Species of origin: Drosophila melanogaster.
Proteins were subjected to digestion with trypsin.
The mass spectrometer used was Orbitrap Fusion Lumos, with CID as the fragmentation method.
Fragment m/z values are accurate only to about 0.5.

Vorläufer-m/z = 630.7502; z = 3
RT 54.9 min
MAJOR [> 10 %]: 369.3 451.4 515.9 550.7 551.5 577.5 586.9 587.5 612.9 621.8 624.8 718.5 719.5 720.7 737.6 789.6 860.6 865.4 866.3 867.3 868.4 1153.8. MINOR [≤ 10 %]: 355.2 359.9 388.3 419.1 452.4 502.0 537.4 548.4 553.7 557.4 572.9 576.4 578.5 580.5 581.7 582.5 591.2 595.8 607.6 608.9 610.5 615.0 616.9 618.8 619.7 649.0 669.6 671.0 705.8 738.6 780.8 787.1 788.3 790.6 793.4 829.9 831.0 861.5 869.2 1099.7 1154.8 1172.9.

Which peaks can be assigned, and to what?
y1+ +K[TMTpro]: 451.4
y4+ +PAV: 718.5
y4++: 359.9
y5+ +A: 789.6
y6+ +A: 860.6
y9+ +PPV: 1153.8
y9++: 577.5
b1+ +[TMTpro]-K[TMTpro]: 737.6
b1++: 369.3
b4++ +PPV: 515.9
b5++ +A: 551.5
b6+ +A: 1172.9
b6++: 586.9
b8++ +PA: 671.0
precursor-H2O+++: 624.8
y1+ 13C: 452.4
y4+ 13C: 719.5
b1+ 13C: 738.6
y5+ 13C: 790.6
y6+ 13C: 861.5

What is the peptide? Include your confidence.
[TMTpro]-K[TMTpro]PPVAAPAVK[TMTpro]
Match confidence: 0.99

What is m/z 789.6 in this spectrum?
The peak at m/z 789.6 comes from y5+, that is, the last 5 residues (APAVK), charge 1+.

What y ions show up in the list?
y1, y4, y5, y6 and y9.